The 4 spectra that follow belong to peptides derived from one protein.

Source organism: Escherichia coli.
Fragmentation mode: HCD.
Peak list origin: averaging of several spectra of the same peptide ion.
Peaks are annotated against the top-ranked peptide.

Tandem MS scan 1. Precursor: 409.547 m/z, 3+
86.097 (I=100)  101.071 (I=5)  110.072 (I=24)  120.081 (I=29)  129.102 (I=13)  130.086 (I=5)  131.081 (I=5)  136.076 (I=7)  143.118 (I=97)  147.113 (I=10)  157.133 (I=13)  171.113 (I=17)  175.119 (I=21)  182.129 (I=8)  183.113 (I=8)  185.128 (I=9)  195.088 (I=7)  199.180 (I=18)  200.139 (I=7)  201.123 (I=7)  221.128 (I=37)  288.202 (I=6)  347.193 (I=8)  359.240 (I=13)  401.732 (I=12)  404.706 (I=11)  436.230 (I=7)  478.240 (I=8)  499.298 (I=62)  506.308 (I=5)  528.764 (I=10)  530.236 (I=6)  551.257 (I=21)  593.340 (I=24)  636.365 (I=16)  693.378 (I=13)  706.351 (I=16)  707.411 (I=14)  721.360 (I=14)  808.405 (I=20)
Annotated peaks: 86.097 is imm L/I; 143.118 is a2; 499.298 is y4; 120.081 is imm F; 110.072 is imm H; 175.119 is y1; 808.405 is y7; 171.113 is b2; 693.378 is y6; 404.706 is y7^2; 528.764 is y9^2; 478.240 is y8^2; 347.193 is y6^2; 195.088 is internal-GH; 288.202 is y2
Likeliest peptide: GITFDGHPNLR, very high

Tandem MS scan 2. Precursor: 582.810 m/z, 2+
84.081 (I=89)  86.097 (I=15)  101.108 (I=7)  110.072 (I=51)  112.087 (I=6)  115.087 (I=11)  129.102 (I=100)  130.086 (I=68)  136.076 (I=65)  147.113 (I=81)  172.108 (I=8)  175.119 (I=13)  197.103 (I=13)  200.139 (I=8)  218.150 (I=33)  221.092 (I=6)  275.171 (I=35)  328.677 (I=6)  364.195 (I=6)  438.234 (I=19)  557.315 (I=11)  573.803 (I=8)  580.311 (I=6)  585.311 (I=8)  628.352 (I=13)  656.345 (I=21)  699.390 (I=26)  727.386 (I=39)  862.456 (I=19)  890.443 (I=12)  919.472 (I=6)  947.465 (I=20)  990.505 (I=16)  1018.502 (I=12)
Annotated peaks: 129.102 is y1-H2O; 84.081 is imm K-NH3; 147.113 is y1; 130.086 is y1-NH3; 136.076 is imm Y; 727.386 is b8; 275.171 is y3; 218.150 is y2; 699.390 is a8; 656.345 is b7; 947.465 is b10; 438.234 is y4; 862.456 is a9; 990.505 is a11; 197.103 is b2-NH3; 628.352 is a7; 890.443 is b9; 1018.502 is b11; 557.315 is a6; 200.139 is y2-H2O; 573.803 is precursor-H2O^2; 585.311 is b6; 101.108 is imm K; 919.472 is a10; 328.677 is b7^2; 221.092 is internal-YG; 364.195 is b8^2; 112.087 is imm R-NH3; 580.311 is y6
Likeliest peptide: GRSQGVAAYGAK, very high

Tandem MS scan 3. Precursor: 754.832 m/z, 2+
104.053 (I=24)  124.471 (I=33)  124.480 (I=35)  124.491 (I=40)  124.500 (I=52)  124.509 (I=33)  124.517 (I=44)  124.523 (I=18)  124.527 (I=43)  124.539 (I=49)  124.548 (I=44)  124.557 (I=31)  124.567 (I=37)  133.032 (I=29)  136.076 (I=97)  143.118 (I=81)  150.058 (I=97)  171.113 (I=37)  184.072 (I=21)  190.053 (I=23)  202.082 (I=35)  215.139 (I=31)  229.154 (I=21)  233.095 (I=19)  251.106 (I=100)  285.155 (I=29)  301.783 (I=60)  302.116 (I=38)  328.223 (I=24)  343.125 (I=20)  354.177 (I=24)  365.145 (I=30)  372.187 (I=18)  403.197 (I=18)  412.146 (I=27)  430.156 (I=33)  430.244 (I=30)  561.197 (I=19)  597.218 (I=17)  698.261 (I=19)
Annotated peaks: 251.106 is y2; 150.058 is y1; 136.076 is imm Y; 143.118 is a2; 171.113 is b2; 365.145 is internal-NSY; 285.155 is b3; 354.177 is b4-H2O; 104.053 is imm M; 698.261 is y7; 233.095 is y2-H2O; 372.187 is b4; 597.218 is y6
Likeliest peptide: GINSYYLTSDGSTM, very high

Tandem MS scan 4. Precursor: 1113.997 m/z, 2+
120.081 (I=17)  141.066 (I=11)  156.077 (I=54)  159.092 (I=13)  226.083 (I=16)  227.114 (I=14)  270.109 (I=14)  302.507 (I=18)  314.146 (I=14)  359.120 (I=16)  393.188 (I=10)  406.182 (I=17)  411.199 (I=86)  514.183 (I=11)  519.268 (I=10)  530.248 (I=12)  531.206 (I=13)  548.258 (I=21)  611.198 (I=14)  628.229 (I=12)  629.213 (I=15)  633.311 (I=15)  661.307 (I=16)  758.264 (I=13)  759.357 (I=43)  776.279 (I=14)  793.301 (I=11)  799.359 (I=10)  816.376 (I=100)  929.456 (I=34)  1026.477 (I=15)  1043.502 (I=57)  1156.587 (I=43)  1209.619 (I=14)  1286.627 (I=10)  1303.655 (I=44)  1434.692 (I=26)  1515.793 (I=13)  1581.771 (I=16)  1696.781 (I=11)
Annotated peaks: 816.376 is y8; 411.199 is y4; 1043.502 is y10; 156.077 is y1; 1303.655 is y12; 1156.587 is y11; 759.357 is y7; 929.456 is y9; 1434.692 is y13; 548.258 is y5; 406.182 is internal-GPNH; 120.081 is imm F; 359.120 is internal-NED; 1581.771 is y14; 1026.477 is y10-NH3; 314.146 is y3; 776.279 is b7-NH3; 227.114 is y2; 270.109 is b3-H2O; 531.206 is b5; 530.248 is y5-H2O; 514.183 is b5-NH3; 793.301 is b7; 141.066 is b2-H2O; 1696.781 is y15; 393.188 is y4-H2O; 1286.627 is y12-NH3
Likeliest peptide: GTENEDFMFLNLGPNHPSAH, very high

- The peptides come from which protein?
  NADH-quinone oxidoreductase subunit C/D (nuoC, P33599).

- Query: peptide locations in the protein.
  GITFDGHPNLR (142-152), GTENEDFMFLNLGPNHPSAH (205-224), GRSQGVAAYGAK (402-413), GINSYYLTSDGSTM (538-551).

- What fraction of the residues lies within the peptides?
  In residues: 57 of 596, or 10%.